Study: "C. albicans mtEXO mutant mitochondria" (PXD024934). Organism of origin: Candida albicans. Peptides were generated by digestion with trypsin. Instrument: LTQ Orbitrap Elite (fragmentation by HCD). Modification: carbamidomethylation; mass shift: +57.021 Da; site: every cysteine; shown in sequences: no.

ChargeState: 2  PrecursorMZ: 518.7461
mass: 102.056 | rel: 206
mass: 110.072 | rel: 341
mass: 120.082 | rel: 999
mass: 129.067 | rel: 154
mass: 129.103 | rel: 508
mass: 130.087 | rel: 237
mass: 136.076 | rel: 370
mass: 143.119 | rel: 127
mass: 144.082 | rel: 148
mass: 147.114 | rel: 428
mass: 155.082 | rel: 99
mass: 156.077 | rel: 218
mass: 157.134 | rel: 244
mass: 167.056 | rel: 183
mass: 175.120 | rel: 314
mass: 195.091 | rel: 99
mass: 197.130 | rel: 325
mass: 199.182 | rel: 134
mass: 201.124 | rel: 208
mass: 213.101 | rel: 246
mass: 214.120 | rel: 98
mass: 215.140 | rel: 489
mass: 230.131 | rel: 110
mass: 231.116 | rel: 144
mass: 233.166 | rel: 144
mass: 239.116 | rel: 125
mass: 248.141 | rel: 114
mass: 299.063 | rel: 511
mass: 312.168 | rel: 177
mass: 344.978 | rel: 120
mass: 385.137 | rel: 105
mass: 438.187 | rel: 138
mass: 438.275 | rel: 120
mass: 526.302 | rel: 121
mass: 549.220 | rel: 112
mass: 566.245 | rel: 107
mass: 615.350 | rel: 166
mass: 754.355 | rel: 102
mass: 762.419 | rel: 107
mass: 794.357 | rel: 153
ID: EIDIQCMK, 98%
PTMs: only the fixed ones
Formula: C42H73N11O15S2
Explained intensity: 27%
Backbone bonds with an ion: 4 of 7
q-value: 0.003
From protein: Septation protein 7 (SEP7, Q59VX8)
Species: Candida albicans
Observed mass: 1035.478 Da
Residues whose order the peaks leave open: E1-I2, D3-I4, C6-M7
Peaks accounted for: a1 at 102.056, y1-18 at 129.103, y1-17 at 130.087, y1 at 147.114, a2 at 215.140, y3 at 438.187, y4-17 at 549.220, y4 at 566.245, y6 at 794.357